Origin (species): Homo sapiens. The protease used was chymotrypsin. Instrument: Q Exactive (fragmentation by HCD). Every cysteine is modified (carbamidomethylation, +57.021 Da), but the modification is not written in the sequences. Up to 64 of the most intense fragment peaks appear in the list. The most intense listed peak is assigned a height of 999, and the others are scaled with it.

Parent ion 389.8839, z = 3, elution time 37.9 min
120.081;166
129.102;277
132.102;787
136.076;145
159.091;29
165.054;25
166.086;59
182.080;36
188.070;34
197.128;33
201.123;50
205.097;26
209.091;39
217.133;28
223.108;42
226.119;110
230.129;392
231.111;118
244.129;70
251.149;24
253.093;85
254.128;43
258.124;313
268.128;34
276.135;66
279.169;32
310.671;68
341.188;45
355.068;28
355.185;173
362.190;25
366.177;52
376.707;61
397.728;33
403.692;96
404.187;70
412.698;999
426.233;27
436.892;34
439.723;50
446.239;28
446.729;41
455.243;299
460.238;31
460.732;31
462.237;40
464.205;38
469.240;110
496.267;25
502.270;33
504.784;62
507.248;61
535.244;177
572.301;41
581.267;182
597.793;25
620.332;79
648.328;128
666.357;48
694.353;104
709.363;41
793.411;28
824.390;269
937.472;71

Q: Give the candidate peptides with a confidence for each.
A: DKSQIHDIVL
Match confidence: 0.98

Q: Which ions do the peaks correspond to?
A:
- y1, 132.102
- b3(2+), 166.086
- b2-H2O, 226.119
- b2, 244.129
- internal-IH, 251.149
- internal-HD, 253.093
- b6(2+), 355.185
- internal-IHD, 366.177
- b7-H2O(2+), 403.692
- b7-NH3(2+), 404.187
- b7(2+), 412.698
- b8-H2O(2+), 460.238
- b8-NH3(2+), 460.732
- b8(2+), 469.240
- b5, 572.301
- b6, 709.363
- b7, 824.390
- b8, 937.472

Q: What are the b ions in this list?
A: b2, b3, b5, b6, b7 and b8.

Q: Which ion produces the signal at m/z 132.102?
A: Peak at m/z 132.102, assigned y1: the last residue (L), charge 1+.

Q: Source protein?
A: Heat shock cognate 71 kDa protein (HSPA8, P11142), residues 327 to 336.